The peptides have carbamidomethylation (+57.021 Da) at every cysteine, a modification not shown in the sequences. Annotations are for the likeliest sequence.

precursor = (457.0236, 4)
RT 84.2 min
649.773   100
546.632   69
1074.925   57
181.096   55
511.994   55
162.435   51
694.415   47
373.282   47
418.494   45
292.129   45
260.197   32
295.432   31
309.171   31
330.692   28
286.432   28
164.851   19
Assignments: 260.197: y(2) +LK, 373.282: y(3) +I, 511.994: y(14)(3+), 292.129: b(2) +YQ
First choice: YQPFKPLHTGGIIILK (prob. 0.60) / anything else (prob. 0.40)
Observed mass: 1824.065 Da

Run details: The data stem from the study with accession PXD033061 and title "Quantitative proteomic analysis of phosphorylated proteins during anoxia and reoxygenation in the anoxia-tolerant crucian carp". In terms of species, the sample is from Carassius carassius. Experimental condition: material: brain; extract: phosphopeptides (TiO2 enrichment). Cleaved with trypsin. The instrument was Q Exactive.